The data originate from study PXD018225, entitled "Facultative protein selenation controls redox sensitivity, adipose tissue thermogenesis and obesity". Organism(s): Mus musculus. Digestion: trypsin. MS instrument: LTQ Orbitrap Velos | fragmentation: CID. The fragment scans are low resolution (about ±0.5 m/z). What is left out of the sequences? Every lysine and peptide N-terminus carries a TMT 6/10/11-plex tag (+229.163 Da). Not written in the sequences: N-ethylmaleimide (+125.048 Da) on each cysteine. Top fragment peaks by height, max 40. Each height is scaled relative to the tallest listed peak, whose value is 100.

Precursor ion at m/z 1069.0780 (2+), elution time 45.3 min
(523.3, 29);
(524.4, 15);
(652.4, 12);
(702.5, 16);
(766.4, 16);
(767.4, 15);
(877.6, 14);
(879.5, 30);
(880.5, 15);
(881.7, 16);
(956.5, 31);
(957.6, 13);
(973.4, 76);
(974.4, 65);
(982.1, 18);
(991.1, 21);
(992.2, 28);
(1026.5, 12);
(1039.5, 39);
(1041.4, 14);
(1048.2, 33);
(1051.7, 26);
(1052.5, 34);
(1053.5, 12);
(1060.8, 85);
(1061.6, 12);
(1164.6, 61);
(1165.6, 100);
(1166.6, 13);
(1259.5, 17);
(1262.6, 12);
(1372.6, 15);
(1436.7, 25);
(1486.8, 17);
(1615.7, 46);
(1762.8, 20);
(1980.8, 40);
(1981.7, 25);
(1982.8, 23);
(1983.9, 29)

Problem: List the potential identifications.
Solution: SQQERDWVLNEFK
Assignment confidence: high, 99%

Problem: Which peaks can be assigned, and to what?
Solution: [(523.3, "y2"), (652.4, "y3"), (766.4, "y4"), (879.5, "y5"), (1164.6, "y7"), (702.5, "b4"), (973.4, "b6"), (1262.6, "y8-NH3"), (880.5, "y5 isotope")]